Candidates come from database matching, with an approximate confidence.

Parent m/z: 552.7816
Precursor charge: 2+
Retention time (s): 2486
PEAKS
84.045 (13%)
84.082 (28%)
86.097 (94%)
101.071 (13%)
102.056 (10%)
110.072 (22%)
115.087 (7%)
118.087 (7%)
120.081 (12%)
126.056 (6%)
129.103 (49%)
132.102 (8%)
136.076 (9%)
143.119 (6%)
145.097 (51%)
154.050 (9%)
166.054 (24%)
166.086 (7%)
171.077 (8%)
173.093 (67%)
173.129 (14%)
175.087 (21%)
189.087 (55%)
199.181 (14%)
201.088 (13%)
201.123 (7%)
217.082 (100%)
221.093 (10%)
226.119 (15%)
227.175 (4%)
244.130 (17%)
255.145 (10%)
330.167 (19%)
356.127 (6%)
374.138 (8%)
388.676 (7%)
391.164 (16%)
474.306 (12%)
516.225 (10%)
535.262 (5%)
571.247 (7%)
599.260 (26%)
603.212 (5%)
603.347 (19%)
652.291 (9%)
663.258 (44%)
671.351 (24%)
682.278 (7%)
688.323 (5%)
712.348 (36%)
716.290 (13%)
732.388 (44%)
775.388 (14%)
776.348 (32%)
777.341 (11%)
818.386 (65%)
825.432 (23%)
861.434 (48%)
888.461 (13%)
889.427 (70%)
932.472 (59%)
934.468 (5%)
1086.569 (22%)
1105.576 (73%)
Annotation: y1 +L at 132.102 | y4 +SRV at 474.306 | y5 +E at 603.347 | y6 +E at 732.388 | y7 +E at 861.434 | y8 +A at 932.472 | b2 +TA at 173.093 | b3 +A at 244.130 | b3-18 at 226.119 | a2 at 145.097 | immonium E-18 at 84.045 | immonium L/I at 86.097 | immonium E at 102.056
Candidate: TAAEEESRVL
Certainty: firm
Next best: nothing close
Mods: none
Chemical formula: C45H77N13O19
Calculated mass: 1103.5459 Da
Error: +2.5 ppm
Bonds covered: 6 of 9
Protein's organism: Homo sapiens
Order taken from the database: T1-A2, S7-V9

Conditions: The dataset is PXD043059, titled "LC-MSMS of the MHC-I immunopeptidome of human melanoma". Organism(s): Homo sapiens. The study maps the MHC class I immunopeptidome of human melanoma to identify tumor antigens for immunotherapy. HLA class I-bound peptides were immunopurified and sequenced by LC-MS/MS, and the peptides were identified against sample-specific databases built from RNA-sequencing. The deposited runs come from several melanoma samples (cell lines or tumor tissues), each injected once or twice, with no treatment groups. No protease digestion was performed before the peptides were measured. Acquisition instrument: orbitrap.